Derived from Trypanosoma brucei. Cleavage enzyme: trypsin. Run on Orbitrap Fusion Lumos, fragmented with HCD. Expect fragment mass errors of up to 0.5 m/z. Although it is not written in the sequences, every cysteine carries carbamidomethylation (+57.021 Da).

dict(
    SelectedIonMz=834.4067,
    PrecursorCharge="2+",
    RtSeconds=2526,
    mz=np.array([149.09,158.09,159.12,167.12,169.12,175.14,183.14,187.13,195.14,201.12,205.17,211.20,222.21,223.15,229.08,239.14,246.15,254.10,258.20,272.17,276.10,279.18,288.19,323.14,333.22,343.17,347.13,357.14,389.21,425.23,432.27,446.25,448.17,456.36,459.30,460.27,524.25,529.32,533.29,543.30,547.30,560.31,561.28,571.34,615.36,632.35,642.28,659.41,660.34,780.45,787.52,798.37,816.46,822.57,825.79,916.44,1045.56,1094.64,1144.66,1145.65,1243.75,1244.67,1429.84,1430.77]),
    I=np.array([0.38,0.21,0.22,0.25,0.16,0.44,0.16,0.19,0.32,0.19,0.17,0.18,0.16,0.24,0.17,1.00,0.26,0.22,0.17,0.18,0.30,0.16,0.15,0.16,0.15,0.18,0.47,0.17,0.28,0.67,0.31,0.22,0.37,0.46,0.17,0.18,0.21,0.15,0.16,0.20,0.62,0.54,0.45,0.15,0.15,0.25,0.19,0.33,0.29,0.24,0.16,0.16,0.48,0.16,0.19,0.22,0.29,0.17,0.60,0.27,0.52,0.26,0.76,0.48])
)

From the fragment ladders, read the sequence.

The precursor at m/z 834.4067, charge 2+, has a neutral mass of 1666.799 Da.

We read the y series from the C-terminus, starting from water plus a proton (19.018):
y1 175.14: +156.12 = R
y2 272.17: +97.03 = P
y3 343.17: +71.00 = A
y4 456.36: +113.19 = L/I
y5 571.34: +114.98 = D
y7 787.52: +216.18 = a gap that fits D + T, or E + S (order open)
y8 916.44: +128.92 = E
y9 1045.56: +129.12 = E
y10 1144.66: +99.10 = V
y11 1243.75: +99.09 = V
y12 1429.84: +186.09 = W
End of the y ladder to MH+: 237.97 = a gap that fits H + T (order open)

Start at 1.007 (a proton) and follow the b series from the N-terminus:
b2 239.14: +238.13 = a gap that fits H + T (order open)
b3 425.23: +186.09 = W
b4 524.25: +99.02 = V

The steps fix (238.13 Da)WVVEE(216.18 Da)DLAPR, where a mass stands for residues that they leave open. L = Leu or Ile.

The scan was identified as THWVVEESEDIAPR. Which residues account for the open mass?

238.13 = TH (calculated 238.107)
216.18 = SE (calculated 216.075)
Calculated mass 1666.795 Da; observed 1666.799 Da.

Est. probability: 0.99
Assignments:
m/z 175.14: y1 +R
m/z 272.17: y2 +P
m/z 343.17: y3 +A
m/z 456.36: y4 +I
m/z 571.34: y5 +D
m/z 787.52: y7 +SE
m/z 916.44: y8 +E
m/z 1045.56: y9 +E
m/z 1144.66: y10 +V
m/z 1243.75: y11 +V
m/z 1429.84: y12 +W
m/z 239.14: b2 +TH
m/z 425.23: b3 +W
m/z 524.25: b4 +V
m/z 158.09: y1-NH3
m/z 211.20: a2
m/z 825.79: precursor-H2O++
m/z 159.12: immonium W
m/z 1145.65: y10 M+1
m/z 1244.67: y11 M+1
m/z 1430.77: y12 M+1